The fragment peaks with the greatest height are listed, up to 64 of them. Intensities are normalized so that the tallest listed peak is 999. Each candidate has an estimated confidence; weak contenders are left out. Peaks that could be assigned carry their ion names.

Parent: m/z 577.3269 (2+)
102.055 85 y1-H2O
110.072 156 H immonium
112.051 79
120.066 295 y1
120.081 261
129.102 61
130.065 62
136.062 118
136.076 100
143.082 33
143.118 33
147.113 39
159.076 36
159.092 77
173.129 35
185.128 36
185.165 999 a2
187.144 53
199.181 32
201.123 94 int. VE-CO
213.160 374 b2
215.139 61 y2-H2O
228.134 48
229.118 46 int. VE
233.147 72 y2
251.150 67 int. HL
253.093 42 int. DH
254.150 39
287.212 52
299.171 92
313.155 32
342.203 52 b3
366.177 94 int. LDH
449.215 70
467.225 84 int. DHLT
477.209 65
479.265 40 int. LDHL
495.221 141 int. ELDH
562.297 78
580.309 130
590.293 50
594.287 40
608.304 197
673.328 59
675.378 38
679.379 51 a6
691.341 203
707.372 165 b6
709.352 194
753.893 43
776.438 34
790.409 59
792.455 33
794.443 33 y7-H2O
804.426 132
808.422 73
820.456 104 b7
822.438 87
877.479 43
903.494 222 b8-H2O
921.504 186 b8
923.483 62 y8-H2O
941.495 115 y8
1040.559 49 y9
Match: IVELDHLTIT - 0.99
Modifications: none; Monoisotopic mass: 1152.6390 Da; Explained intensity: 56%; Bonds covered: 7 of 9; From protein: UTP--glucose-1-phosphate uridylyltransferase (UGP1, P32861); Protein positions: 443-452; Measured neutral mass: 1152.639 Da; Cleavage: one end was not made by the enzyme; Stretches of unproven order: L4-H6

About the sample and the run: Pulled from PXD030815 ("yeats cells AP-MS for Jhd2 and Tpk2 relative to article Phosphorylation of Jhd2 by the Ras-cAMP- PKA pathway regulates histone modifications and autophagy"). The sample analysed here came from Saccharomyces cerevisiae. Sample conditions: material: affinity-purified protein complexes from cell lysate; medium: YPD rich medium; time: grown to OD600 1.0; extract: anti-FLAG or IgG bead affinity purification, on-bead trypsin digest. Digestion of the proteins employed trypsin. For these measurements the instrument was Q Exactive HF and fragmentation was done by HCD.